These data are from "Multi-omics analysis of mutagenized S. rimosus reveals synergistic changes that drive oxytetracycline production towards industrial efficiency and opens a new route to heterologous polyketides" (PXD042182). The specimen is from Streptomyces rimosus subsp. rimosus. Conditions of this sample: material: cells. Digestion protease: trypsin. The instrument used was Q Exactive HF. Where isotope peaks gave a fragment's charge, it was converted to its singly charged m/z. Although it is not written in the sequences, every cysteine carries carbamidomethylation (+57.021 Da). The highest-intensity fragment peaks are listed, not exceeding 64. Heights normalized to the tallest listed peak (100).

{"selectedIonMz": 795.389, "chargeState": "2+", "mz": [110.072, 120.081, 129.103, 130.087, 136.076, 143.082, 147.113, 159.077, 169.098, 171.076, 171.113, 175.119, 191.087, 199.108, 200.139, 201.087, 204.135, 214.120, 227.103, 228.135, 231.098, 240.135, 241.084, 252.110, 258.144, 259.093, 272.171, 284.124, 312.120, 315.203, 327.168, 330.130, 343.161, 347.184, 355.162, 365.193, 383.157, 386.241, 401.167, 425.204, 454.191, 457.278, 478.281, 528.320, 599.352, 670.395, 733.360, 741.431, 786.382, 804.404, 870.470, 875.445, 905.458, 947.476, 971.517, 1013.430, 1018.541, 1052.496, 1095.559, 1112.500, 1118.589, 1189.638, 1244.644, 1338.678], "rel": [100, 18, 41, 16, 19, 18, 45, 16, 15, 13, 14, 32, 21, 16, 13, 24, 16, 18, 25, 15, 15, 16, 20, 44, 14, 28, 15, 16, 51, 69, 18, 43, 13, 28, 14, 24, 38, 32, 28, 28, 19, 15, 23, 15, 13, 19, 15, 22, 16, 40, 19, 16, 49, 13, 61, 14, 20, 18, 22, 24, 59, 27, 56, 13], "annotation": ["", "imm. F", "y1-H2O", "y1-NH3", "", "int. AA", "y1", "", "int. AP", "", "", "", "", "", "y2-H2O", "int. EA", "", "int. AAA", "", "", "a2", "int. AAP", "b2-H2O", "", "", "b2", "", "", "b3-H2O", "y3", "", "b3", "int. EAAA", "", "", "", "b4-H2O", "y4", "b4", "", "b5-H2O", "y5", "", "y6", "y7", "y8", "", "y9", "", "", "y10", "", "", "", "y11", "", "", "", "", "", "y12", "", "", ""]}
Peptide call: EEAAAFTEAAAAAAPAK (0.90)
Modifications: none
Molecular formula: C69H108N18O25
Calculated mass: 1588.7733 Da
Backbone bonds with an ion: 14 of 16
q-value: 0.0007
Source protein: DUF4034 domain-containing protein (SRIMR7_14595, A0ABY3Z0V5)
Residues: 230-246
Stretches of unproven order: P15-A16